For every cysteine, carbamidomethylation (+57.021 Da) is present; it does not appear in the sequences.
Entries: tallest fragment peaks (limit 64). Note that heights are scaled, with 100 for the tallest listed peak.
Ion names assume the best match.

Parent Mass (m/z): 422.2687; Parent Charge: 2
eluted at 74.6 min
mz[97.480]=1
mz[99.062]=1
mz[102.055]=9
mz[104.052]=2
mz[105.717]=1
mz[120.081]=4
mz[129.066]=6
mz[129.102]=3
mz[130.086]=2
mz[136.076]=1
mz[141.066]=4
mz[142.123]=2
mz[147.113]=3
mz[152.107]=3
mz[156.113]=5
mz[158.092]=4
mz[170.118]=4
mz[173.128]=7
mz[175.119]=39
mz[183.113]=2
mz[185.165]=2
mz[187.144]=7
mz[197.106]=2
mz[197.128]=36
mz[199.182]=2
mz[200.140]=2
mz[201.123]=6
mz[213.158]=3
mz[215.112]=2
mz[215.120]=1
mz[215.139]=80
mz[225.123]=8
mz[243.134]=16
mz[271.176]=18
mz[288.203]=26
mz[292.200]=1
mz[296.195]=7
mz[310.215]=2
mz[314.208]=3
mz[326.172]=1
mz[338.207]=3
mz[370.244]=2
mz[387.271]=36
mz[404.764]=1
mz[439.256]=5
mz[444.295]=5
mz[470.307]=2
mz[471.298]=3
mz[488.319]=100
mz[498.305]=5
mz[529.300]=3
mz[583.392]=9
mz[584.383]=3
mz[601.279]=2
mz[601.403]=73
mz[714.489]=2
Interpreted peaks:
* 175.119 = y1 +R
* 288.203 = y2 +L
* 387.271 = y3 +V
* 488.319 = y4 +T
* 601.403 = y5 +L
* 714.489 = y6 +L
* 243.134 = b2 +EL
* 158.092 = y1-NH3
* 271.176 = y2-NH3
* 370.244 = y3-NH3
* 470.307 = y4-H2O
* 583.392 = y5-H2O
* 292.200 = y5-H2O++
* 225.123 = b2-H2O
* 338.207 = b3-H2O
* 439.256 = b4-H2O
* 102.055 = a1
* 215.139 = a2
* 173.128 = internal TV-CO
* 183.113 = internal TV-H2O
* 185.165 = internal VL-CO
* 201.123 = internal TV
* 213.158 = internal VL
* 296.195 = internal LTV-H2O
* 314.208 = internal LTV
Best candidate: ELLTVLR
Probability correct: 99%
Molecular formula: C38H70N10O11
Monoisotopic mass: 842.5226 Da
Precursor error: +0.3 ppm
Intensity explained: 79%
Bonds covered: 6 of 6
Residues whose order the peaks leave open: none

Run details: Origin (species): Cupriavidus metallidurans CH34. Sample conditions: medium: Tris-buffered mineral salt medium with sodium gluconate. Cleavage enzyme: trypsin. Acquisition: HCD on Orbitrap Exploris 480.